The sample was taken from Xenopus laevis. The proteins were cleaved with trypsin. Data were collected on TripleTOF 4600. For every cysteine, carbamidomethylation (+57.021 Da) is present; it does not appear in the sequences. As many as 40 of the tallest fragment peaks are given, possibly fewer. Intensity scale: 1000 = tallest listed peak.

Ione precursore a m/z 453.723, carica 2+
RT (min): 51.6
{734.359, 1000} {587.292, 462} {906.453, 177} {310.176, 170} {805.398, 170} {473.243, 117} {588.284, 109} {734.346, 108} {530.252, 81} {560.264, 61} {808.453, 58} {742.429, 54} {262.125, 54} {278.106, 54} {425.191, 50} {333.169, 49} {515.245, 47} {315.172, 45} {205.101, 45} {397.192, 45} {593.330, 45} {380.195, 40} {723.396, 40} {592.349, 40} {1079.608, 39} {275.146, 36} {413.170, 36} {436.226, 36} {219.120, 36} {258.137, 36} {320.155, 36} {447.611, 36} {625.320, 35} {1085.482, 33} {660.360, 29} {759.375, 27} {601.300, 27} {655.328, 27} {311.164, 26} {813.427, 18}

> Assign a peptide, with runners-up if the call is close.
TAFGGYYK
Match probability: 99%
Also possible: none

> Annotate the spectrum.
y2 at 310.176, y3 at 473.243, y4 at 530.252, y5 at 587.292, y6 at 734.346, y7 at 805.398, b3 at 320.155

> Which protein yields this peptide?
Mitochondrial import inner membrane translocase subunit TIM14 (dnajc19.L, A3KNF5), residues 43 to 50.

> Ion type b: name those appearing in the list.
b3.

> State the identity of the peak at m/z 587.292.
The signal at m/z 587.292 corresponds to y5, namely the last 5 residues (GGYYK), charge 1+.

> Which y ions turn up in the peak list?
y2, y3, y4, y5, y6 and y7.